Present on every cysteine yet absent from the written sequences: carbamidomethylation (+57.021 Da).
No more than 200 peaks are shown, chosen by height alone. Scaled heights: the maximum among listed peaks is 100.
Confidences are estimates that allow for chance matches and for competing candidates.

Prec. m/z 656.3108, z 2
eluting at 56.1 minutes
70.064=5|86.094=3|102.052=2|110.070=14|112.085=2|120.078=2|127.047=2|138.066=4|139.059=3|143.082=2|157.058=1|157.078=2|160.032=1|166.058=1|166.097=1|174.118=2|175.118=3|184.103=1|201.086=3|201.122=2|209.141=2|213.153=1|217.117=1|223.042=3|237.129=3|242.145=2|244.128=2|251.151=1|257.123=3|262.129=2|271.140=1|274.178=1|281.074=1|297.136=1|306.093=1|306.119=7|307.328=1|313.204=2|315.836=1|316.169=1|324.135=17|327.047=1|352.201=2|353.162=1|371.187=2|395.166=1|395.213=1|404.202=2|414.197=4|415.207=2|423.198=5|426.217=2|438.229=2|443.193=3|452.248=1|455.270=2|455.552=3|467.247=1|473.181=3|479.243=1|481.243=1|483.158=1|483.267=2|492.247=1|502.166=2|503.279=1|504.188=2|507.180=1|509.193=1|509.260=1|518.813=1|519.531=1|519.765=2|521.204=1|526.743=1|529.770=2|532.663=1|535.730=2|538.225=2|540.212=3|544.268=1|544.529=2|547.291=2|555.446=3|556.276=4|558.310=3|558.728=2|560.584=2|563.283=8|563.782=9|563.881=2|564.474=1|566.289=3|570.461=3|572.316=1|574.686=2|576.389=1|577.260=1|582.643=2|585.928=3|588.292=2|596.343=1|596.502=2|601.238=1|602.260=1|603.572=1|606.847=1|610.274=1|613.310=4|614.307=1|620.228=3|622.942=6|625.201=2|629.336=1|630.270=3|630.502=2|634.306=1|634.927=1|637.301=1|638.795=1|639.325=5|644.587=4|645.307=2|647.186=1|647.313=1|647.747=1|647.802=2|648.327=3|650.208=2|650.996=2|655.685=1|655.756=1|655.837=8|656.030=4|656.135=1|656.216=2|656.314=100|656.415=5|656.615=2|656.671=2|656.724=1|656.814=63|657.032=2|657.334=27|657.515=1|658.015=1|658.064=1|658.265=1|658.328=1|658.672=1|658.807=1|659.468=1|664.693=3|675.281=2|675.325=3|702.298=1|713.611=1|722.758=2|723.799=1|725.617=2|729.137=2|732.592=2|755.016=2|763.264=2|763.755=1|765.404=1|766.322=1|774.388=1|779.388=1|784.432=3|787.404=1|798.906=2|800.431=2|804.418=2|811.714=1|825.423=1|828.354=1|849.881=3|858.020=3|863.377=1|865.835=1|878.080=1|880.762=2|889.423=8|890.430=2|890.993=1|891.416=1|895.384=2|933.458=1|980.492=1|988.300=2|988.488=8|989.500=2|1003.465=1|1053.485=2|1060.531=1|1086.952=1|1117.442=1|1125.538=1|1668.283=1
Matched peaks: 86.094 imm. L/I | 110.070 imm. H | 175.118 y1 | 306.119 b3-H2O | 324.135 b3 | 423.198 b4 | 538.225 b5 | 563.283 y9(2+) | 563.782 y9(2+) isotope | 637.301 b6 | 647.313 precursor-H2O(2+) | 647.802 precursor-NH3(2+) | 656.314 precursor(2+) | 675.325 y5 | 766.322 b7 | 774.388 y6 | 889.423 y7 | 890.430 y7 isotope | 895.384 b8 | 988.488 y8 | 1125.538 y9
Sequence: GEHVDVEELER 99%
Calculated mass: 1310.6103 Da
Precursor error: -2.4 ppm
Matched intensity: 32%
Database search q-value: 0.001
Protein: A-type ATP synthase subunit I (atpI, I3R1C6)
Protein's organism: Haloferax mediterranei
Neutral mass: 1310.607 Da

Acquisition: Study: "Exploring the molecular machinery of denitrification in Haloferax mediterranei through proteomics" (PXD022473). The material is from Haloferax mediterranei ATCC 33500. Sample details: strain: R-4 (ATCC 33500); material: membrane fraction (detergent micelles); genotype: wild type; treatment: anaerobic with 50 mM nitrate (denitrifying); time: 6 days anaerobic incubation; medium: 20% salt water with 0.5% yeast extract; extract: Triton X-100 solubilised membrane proteins; method: reversed-phase peptide LC, positive ESI QTOF, Auto MS/MS. Proteolysis: trypsin. Ions fragmented via CID.